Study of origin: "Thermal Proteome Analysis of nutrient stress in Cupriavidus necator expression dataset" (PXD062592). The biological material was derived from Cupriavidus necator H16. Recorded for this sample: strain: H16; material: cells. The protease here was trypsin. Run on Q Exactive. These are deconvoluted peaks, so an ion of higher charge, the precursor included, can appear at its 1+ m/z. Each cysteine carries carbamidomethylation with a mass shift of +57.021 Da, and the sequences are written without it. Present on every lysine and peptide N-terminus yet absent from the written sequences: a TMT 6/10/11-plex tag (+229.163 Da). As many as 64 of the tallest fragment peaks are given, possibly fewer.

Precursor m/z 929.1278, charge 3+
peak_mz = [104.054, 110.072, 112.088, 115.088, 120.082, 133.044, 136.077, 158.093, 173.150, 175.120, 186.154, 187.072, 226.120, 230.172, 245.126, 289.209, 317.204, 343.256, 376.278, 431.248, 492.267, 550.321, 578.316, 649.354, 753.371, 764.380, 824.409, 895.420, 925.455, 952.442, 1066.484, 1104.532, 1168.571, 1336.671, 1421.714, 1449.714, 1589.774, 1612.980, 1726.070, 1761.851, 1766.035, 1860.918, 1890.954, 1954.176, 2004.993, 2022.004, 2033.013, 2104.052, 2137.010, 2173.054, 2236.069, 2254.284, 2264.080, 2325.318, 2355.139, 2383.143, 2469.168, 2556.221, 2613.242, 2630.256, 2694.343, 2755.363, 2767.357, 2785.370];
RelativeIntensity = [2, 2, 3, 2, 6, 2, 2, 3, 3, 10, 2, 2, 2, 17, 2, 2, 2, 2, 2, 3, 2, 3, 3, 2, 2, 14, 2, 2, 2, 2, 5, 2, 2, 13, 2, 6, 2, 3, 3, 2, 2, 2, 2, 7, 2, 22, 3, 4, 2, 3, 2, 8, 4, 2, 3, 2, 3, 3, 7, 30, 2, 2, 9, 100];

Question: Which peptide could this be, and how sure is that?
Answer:
1) SNFADMGNIGGRPAGSVTAACFLSR: 0.99

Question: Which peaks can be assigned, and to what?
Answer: 175.120 = y1 | 753.371 = y6 | 824.409 = y7 | 925.455 = y8 | 1168.571 = y11 | 1336.671 = y13 | 1890.954 = y19 | 2022.004 = y20 | 2137.010 = y21 | 1104.532 = y22^2 | 2355.139 = y23 | 2469.168 = y24 | 317.204 = b1 | 431.248 = b2 | 578.316 = b3 | 649.354 = b4 | 764.380 = b5 | 895.420 = b6 | 952.442 = b7 | 1066.484 = b8 | 1449.714 = b12 | 1761.851 = b16 | 1860.918 = b17 | 2033.013 = b19 | 2104.052 = b20 | 2264.080 = b21 | 158.093 = y1-NH3 | 245.126 = y2-NH3 | 1589.774 = y16-NH3 | 2004.993 = y20-NH3 | 289.209 = a1 | 550.321 = a3 | 1421.714 = a12 | 2785.370 = precursor | 226.120 = internal PAG | 104.054 = immonium M | 112.088 = immonium R-NH3 | 120.082 = immonium F | 133.044 = immonium C(cam) | 230.172 = whole tag

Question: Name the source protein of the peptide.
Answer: Probable cytosol aminopeptidase (pepA, Q0K7F5), residues 446 to 470.

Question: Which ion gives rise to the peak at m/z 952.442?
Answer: The ion b7 gives the peak at m/z 952.442; it corresponds to the first 7 residues (SNFADMG), charge 1+.

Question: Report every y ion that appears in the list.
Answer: y1, y6, y7, y8, y11, y13, y19, y20, y21, y22, y23 and y24.

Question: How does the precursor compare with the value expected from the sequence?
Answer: Since the calculated m/z is 929.1286, the error works out to -0.8 ppm.